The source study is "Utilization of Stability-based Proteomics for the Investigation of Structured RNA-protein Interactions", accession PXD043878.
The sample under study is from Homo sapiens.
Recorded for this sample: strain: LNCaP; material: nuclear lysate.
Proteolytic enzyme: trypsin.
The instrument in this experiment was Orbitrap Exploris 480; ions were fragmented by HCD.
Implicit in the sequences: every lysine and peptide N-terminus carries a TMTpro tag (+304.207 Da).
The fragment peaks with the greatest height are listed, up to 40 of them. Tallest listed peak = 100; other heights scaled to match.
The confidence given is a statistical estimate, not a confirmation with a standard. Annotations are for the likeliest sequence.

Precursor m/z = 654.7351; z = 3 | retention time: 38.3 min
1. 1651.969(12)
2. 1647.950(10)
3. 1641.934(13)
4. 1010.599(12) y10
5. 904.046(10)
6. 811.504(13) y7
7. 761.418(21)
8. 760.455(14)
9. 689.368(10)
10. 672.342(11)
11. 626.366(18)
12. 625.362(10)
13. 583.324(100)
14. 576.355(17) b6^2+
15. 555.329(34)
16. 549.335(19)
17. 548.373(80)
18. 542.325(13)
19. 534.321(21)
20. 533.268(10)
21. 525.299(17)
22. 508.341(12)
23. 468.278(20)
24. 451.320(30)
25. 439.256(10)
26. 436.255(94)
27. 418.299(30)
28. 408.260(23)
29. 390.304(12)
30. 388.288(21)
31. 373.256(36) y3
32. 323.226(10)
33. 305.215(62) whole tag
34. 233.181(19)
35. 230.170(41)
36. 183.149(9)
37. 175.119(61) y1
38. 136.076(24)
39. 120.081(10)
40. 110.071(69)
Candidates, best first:
* NKTGAAPIIDVVR (90%)
Mods: only the fixed ones; Elemental formula: C75[13C]14H154N20[15N]4O24; Precursor error: -4.3 ppm; Intensity explained: 19%; Backbone bonds with an ion: 4 of 12; Organism: Homo sapiens; Measured neutral mass: 1961.183 Da; Order taken from the database: N1-T3, G4-A6, P7-D10